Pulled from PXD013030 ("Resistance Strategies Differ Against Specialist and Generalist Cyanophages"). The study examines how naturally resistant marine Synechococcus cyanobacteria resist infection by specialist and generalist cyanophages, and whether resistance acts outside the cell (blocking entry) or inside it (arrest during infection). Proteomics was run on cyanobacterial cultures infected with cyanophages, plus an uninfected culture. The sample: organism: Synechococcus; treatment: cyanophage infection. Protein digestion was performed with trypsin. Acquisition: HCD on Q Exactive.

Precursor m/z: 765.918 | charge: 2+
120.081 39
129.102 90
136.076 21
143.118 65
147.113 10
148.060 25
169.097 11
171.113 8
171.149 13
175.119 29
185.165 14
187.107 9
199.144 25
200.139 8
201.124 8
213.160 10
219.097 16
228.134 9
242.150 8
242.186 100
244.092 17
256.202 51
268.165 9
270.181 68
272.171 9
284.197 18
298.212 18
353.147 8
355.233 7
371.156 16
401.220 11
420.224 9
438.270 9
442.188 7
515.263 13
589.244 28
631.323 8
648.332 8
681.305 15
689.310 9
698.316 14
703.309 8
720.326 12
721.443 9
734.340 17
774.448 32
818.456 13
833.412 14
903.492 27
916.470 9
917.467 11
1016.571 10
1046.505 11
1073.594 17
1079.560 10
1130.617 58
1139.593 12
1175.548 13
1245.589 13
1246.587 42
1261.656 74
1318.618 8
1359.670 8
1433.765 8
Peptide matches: {"(+57.02)-VLMGGLEGSAVTAIR": "65%"}
Peaks accounted for:
120.081 39 unknown
129.102 90 a1+
136.076 21 unknown
143.118 65 int(GL-CO)
147.113 10 unknown
148.060 25 unknown
169.097 11 unknown
171.113 8 int(GL)
171.149 13 unknown
175.119 29 y1+
185.165 14 unknown
187.107 9 unknown
199.144 25 unknown
200.139 8 unknown
201.124 8 int(VT)
213.160 10 unknown
219.097 16 unknown
228.134 9 int(GGL)
242.150 8 unknown
242.186 100 a2+
244.092 17 unknown
256.202 51 unknown
268.165 9 unknown
270.181 68 b2+
272.171 9 unknown
284.197 18 unknown
298.212 18 unknown
353.147 8 unknown
355.233 7 unknown
371.156 16 unknown
401.220 11 b3+
420.224 9 unknown
438.270 9 unknown
442.188 7 unknown
515.263 13 b5+
589.244 28 unknown
631.323 8 unknown
648.332 8 unknown
681.305 15 unknown
689.310 9 unknown
698.316 14 unknown
703.309 8 unknown
720.326 12 unknown
721.443 9 unknown
734.340 17 unknown
774.448 32 y8+
818.456 13 unknown
833.412 14 unknown
903.492 27 y9+
916.470 9 unknown
917.467 11 unknown
1016.571 10 y10+
1046.505 11 unknown
1073.594 17 y11+
1079.560 10 unknown
1130.617 58 y12+
1139.593 12 unknown
1175.548 13 unknown
1245.589 13 unknown
1246.587 42 unknown
1261.656 74 y13+
1318.618 8 unknown
1359.670 8 unknown
1433.765 8 unknown